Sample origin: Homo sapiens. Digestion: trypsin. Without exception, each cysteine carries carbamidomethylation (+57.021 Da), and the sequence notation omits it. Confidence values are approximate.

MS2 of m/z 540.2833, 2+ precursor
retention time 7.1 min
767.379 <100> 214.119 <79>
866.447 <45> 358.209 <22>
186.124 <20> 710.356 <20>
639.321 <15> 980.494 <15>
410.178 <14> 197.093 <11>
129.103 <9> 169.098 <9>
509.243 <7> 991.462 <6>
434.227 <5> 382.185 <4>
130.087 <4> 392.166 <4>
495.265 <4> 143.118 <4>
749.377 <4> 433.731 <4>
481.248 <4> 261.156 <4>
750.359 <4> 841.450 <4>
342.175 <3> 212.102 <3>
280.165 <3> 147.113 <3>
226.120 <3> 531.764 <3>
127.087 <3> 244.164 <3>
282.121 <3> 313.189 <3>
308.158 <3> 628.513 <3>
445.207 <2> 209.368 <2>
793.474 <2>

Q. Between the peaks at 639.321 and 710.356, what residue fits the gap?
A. The difference is 71.035, which corresponds to alanine (A), residue mass 71.037.

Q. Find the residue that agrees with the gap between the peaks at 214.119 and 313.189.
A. The residue mass of valine (V) is 99.068, which matches the gap of 99.070.

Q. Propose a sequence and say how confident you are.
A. VNVGAGSHPNK (99%)

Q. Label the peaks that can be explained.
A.
mz,ion
129.103,y1-H2O
130.087,y1-NH3
147.113,y1
186.124,a2
197.093,b2-NH3
212.102,PN internal
214.119,b2
261.156,y2
282.121,GSH internal
313.189,b3
342.175,NVGA internal
358.209,y3
433.731,y9^2
481.248,b6-NH3
495.265,y4
531.764,precursor-NH3^2
639.321,y6
710.356,y7
749.377,y8-H2O
750.359,y8-NH3
767.379,y8
866.447,y9
980.494,y10

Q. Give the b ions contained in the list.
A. b2 and b3.

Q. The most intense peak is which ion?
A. Peak m/z 767.379 -> y8: the last 8 residues (GAGSHPNK), charge 1+.

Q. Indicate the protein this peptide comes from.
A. Filamin-A (FLNA, P21333), residues 761 to 771.